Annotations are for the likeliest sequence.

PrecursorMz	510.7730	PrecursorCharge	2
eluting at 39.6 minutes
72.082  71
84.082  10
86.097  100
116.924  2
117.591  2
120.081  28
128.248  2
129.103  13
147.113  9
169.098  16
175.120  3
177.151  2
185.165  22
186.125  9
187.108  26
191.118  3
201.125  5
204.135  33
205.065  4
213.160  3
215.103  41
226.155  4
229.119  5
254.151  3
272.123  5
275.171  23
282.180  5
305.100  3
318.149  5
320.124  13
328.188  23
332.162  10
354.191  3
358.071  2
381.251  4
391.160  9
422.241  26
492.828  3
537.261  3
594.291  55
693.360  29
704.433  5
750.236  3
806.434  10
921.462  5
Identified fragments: 147.113 is y1 +K, 204.135 is y2 +G, 275.171 is y3 +A, 422.241 is y4 +F, 537.261 is y5 +D, 594.291 is y6 +G, 693.360 is y7 +V, 806.434 is y8 +L, 921.462 is y9 +D, 215.103 is b2 +VD, 328.188 is b3 +L, 129.103 is y1-18, 186.125 is y2-18, 187.108 is a2, 185.165 is internal LV-28, 201.125 is internal DL-28, 213.160 is internal LV, 229.119 is internal DL, 272.123 is internal VGD, 320.124 is internal GDF, 391.160 is internal GDFA, 72.082 is imm. V, 84.082 is imm. K-17, 86.097 is imm. L/I, 120.081 is imm. F
Rank 1: VDLVGDFAGK
Est. probability: 99%
Chemical formula: C46H73N11O15
Calculated monoisotopic mass: 1019.5288 Da
Precursor error: +2.6 ppm
Intensity explained: 87%
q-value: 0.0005
Protein match: DEAD/DEAH box helicase (SMACR_01134, A0A8S8ZM46)
Organism: Sordaria macrospora
Precursor neutral mass: 1019.531 Da
Order not shown by the fragments: none

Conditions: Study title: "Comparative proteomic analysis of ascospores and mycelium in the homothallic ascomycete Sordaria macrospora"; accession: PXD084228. This sample is of Sordaria macrospora origin. Sample details: genotype: wild type; medium: SWG medium. Protease: trypsin. For these measurements the instrument was Q Exactive HF and fragmentation was done by HCD.